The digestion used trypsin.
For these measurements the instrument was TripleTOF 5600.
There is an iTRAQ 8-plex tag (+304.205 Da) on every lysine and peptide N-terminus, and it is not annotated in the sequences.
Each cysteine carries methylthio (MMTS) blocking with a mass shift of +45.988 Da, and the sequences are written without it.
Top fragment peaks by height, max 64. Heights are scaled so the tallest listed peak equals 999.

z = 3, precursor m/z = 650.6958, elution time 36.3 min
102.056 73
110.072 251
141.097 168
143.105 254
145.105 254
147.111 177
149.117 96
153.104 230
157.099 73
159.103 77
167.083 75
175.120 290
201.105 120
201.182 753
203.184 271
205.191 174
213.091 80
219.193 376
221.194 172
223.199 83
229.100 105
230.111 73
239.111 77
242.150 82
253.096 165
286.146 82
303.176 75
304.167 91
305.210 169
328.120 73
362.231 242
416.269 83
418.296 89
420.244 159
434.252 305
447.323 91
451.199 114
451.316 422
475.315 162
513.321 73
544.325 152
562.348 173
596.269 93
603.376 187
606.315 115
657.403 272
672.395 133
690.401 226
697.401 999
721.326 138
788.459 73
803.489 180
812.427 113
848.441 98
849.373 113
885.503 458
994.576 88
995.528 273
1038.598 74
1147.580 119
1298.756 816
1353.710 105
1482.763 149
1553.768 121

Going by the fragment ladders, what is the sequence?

The precursor appears at m/z 650.6958 with charge 3+; its neutral mass is 1949.066 Da.

y series | from C-terminus | start H2O + H+ (19.018):
y1 175.120: +156.102 = R
y2 303.176: +128.056 = Q
y3 416.269: +113.093 = L/I
y4 513.321: +97.052 = P
y6 697.401: +184.080 = a gap that may be P + S (this step gives no order)
y7 812.427: +115.026 = D
y? 1147.580: +335.153 = a gap, left open
MH+ exceeds the last y ion by 802.49, corresponding to a gap, left open

b ions, from the N-terminus, starting at a proton (1.007):
b1 362.231: +361.224 = G with the terminal +304.21
b2 475.315: +113.084 = L/I
b3 603.376: +128.061 = Q
b4 690.401: +87.025 = S
b5 803.489: +113.088 = L/I

Combined: GLQSL{335.153}D{184.080}PLQR. These steps give only the mass of each gap. Mass does not tell L from I, so L stands for either.

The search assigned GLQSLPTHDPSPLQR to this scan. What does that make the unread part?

- PTH: calculated 335.159, observed 335.153
- PS: calculated 184.085, observed 184.080
Whole peptide: calculated 1949.064 Da, measured 1949.066.

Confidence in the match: 99%
Ions assigned: 110.072 -> imm H; 175.120 -> y1; 286.146 -> y2-NH3; 303.176 -> y2; 305.210 -> whole tag; 362.231 -> b1; 416.269 -> y3; 447.323 -> a2; 475.315 -> b2; 513.321 -> y4; 603.376 -> b3; 672.395 -> b4-H2O; 690.401 -> b4; 697.401 -> y6; 803.489 -> b5; 812.427 -> y7; 1147.580 -> y10